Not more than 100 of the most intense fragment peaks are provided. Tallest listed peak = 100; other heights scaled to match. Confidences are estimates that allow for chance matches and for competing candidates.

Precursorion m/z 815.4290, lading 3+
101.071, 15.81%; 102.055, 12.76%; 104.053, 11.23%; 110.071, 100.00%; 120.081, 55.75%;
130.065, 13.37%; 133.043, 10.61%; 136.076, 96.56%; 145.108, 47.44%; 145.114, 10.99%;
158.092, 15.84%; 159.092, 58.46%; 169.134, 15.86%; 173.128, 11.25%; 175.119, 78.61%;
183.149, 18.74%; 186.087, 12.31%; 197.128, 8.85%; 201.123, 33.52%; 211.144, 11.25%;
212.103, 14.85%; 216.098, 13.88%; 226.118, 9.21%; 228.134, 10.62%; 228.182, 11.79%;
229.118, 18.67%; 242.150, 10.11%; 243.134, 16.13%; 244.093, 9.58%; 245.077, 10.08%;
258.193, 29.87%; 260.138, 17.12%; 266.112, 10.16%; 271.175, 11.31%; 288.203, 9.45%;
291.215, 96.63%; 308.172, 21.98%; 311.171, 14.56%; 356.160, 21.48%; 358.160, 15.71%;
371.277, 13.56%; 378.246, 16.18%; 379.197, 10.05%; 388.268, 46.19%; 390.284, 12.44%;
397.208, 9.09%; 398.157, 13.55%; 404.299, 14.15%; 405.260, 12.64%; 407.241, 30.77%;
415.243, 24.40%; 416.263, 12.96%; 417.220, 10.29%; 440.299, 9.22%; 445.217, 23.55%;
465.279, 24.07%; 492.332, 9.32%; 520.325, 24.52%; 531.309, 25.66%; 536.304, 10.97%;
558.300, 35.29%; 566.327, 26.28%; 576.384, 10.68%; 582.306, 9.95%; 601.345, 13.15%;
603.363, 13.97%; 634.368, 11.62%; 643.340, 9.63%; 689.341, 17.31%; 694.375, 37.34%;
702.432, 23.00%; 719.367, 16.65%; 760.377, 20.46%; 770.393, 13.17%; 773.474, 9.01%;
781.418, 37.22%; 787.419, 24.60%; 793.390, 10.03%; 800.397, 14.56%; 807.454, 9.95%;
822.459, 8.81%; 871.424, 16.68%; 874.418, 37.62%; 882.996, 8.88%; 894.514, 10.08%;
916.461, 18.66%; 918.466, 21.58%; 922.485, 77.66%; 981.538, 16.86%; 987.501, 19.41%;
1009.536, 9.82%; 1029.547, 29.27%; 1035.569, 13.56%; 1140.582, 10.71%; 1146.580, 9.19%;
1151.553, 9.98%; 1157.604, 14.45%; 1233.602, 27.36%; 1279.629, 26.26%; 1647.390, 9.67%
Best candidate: [+144.1021]-IIC[+57.0215]YLDLEDIASLSQTSSK[+144.1021], probability 0.99
Formula: C101[13C]6H178N24[15N]2O36S; Calculated monoisotopic mass: 2443.2760 Da; Bond coverage: 15 of 18; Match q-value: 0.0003; Source protein: F-box only protein 36 (Fbxo36, Q9CQ24); Neutral mass: 2443.265 Da
Peak identities: 291.215 y1; 378.246 y2; 465.279 y3; 566.327 y4; 781.418 y6; 894.514 y7; 981.538 y8; 258.193 b1; 371.277 b2; 531.309 b3; 694.375 b4; 807.454 b5; 922.485 b6; 1035.569 b7; 1279.629 b9; 358.160 int(DLE); 101.071 Imm-Q; 102.055 Imm-E; 133.043 Imm-C(cam); 136.076 Imm-Y; 145.108 whole tag

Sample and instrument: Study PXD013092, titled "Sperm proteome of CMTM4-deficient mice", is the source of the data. The material is from Mus musculus. Sample details: material: sperm; itraq mix: Cmtm4 knockout and wild type. Cleavage enzyme: trypsin. The instrument in this experiment was Q Exactive.